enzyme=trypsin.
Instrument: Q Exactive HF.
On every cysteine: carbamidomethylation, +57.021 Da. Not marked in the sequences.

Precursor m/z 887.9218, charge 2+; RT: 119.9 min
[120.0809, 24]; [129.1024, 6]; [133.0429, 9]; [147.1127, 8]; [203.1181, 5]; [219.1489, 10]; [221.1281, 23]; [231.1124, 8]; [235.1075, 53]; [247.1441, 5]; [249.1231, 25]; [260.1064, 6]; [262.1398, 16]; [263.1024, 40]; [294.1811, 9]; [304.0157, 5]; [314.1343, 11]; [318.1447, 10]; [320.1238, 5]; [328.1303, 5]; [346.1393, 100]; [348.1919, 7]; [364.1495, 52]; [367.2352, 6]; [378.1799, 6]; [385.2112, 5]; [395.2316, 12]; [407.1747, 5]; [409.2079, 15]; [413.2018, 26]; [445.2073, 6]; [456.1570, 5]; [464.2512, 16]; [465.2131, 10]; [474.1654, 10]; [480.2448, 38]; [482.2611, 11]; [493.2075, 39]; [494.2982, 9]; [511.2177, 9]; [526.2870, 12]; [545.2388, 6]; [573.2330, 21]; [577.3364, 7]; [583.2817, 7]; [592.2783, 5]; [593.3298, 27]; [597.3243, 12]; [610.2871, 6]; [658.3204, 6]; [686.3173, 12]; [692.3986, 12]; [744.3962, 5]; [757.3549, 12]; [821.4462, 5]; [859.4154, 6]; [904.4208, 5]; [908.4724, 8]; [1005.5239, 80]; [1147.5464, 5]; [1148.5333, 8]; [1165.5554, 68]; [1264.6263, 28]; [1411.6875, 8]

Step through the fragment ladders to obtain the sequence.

The precursor appears at m/z 887.9218 with charge 2+; its neutral mass is 1773.829 Da.

For the y series, read from the C-terminus and start from water plus a proton (19.018):
y1 147.1127: +128.0949 = K
y2 262.1398: +115.0271 = D
y3 409.2079: +147.0681 = F
y4 480.2448: +71.0369 = A
y5 593.3298: +113.0850 = L/I
y6 692.3986: +99.0688 = V
y7 821.4462: +129.0476 = E
y8 908.4724: +87.0262 = S
y9 1005.5239: +97.0515 = P
y10 1165.5554: +160.0315 = C(+57.02)
y11 1264.6263: +99.0709 = V
y12 1411.6875: +147.0612 = F
Gap from the last y ion to MH+: 363.15 = a gap of unknown composition

b ions, from the N-terminus, starting at a proton (1.007):
b2 263.1024: +262.0951 = a gap that may be D + F, or M + M (this step gives no order)
b3 364.1495: +101.0471 = T
b4 511.2177: +147.0682 = F
b5 610.2871: +99.0694 = V

Putting the steps together: [262.0951]TFVCPSEVLAFDK. This is not a full sequence. L stands for leucine or isoleucine, which have the same mass.

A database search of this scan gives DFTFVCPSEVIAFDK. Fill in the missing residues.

Gap 262.0951 -> DF (262.095)
The whole peptide comes to 1773.828 Da, against 1773.829 measured.

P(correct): 0.99
Labelled peaks: 346.1393 b3-H2O; 1005.5239 y9; 1165.5554 y10; 235.1075 a2; 364.1495 b3; 263.1024 b2; 493.2075 b4-H2O; 480.2448 y4; 1264.6263 y11; 593.3298 y5; 413.2018 internal PSEV; 249.1231 internal FT; 120.0809 immonium F; 221.1281 internal FT-CO; 262.1398 y2; 409.2079 y3; 526.2870 internal PSEVI; 597.3243 internal PSEVIA; 692.3986 y6; 314.1343 internal PSE; 474.1654 internal CPSE; 219.1489 internal FV-CO; 511.2177 b4; 133.0429 immonium C(cam); 147.1127 y1; 908.4724 y8; 1411.6875 y12; 231.1124 internal FT-H2O; 1148.5333 y10-NH3; 583.2817 y10^2; 348.1919 internal TFV; 129.1024 y1-H2O; 610.2871 b5; 260.1064 internal VC; 592.2783 b5-H2O; 821.4462 y7; 1147.5464 y10-H2O; 407.1747 internal FVC; 247.1441 internal FV